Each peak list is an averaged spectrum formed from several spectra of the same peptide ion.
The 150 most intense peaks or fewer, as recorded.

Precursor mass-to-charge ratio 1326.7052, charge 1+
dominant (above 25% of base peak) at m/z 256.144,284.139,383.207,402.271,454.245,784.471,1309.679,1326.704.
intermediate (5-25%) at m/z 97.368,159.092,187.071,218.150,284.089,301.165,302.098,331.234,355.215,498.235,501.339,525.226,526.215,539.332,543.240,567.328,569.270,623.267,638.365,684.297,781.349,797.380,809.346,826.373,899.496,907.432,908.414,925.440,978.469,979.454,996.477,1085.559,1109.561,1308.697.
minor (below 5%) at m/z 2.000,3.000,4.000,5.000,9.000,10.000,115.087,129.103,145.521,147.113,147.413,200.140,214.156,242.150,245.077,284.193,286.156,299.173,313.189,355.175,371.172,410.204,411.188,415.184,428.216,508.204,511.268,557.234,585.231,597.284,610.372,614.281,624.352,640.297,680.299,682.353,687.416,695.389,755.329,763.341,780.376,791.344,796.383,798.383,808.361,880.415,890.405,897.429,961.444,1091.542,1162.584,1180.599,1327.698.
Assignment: QLGEDPWVAIAK
Certainty: confident
PTMs: none
Bonds covered: 10 of 11
Protein match: Small ribosomal subunit protein bS1 (rpsA, P0AG67)
Protein positions: 261-272
Taxon: Escherichia coli
Order not shown by the fragments: Q1-L2
Ion assignments:
y7: 784.471
int(PWVA): 454.245
int(PW-CO): 256.144
prec-NH3: 1309.679
prec: 1326.704
int(PW): 284.139
int(PWV): 383.207
y4: 402.271
b9: 996.477
b8: 925.440
prec-H2O: 1308.697
int(PWVAI): 567.328
y5: 501.339
b8-NH3: 908.414
b7-NH3: 809.346
b6-NH3: 623.267
b5: 543.240
int(GED): 302.098
b9-NH3: 979.454
int(PWVAIA): 638.365
b10: 1109.561
b7: 826.373
y2: 218.150
int(DPWV): 498.235
y8: 899.496
int(GED-H2O): 284.089
y3: 331.234
b9-H2O: 978.469
imm. W: 159.092
b8-H2O: 907.432
y10: 1085.559
int(GE): 187.071
int(LGED): 415.184
y6: 687.416
b7-H2O: 808.361
b2: 242.150
y1: 147.113
a2: 214.156
b11: 1180.599
a7: 798.383
y1-H2O: 129.103
b10-H2O: 1091.542
prec isotope: 1327.698
b6: 640.297
b4: 428.216
b11-H2O: 1162.584
int(VAI): 284.193
b3: 299.173
y2-H2O: 200.140
int(WV): 286.156
int(ED): 245.077

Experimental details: Organism of origin: Escherichia coli. Fragmentation | HCD.